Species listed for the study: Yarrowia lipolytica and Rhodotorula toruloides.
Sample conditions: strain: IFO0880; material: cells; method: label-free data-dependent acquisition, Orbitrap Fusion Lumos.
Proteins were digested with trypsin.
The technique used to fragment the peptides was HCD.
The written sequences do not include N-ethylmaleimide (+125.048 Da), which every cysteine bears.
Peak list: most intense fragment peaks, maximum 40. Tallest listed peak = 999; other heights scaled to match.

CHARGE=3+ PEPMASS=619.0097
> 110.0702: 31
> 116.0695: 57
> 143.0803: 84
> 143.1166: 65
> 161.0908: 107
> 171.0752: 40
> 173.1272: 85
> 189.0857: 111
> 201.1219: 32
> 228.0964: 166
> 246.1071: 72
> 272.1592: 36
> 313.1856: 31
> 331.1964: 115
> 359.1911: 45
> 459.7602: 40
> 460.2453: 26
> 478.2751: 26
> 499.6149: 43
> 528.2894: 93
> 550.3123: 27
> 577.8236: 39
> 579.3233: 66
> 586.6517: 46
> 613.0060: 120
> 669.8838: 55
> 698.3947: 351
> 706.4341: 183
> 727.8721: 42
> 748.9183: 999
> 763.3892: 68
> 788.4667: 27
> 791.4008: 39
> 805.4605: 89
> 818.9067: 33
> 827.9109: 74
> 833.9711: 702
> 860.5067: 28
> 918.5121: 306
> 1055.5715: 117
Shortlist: {"STGITGLAVHPDPLHALR": "secure, 99%"}
Calculated monoisotopic mass: 1854.0112 Da
Error: -2.1 ppm
Share of listed intensity explained: 81%
Cleavage: one end was not made by the enzyme
Residues whose order the peaks leave open: S1-T2, L7-A8, P11-D12, P13-R18
Explained peaks: 748.9183 is y14++; 833.9711 is y16++; 698.3947 is y13++; 918.5121 is y8+; 706.4341 is y6+; 228.0964 is b3-H2O+; 613.0060 is parent-H2O+++; 1055.5715 is y9+; 331.1964 is a4+; 189.0857 is b2+; 161.0908 is a2+; 528.2894 is y9++; 805.4605 is y15++; 246.1071 is b3+; 669.8838 is y12++; 359.1911 is b4+; 459.7602 is y8++; 171.0752 is b2-H2O+; 577.8236 is y10++; 272.1592 is int TGI; 110.0702 is imm. H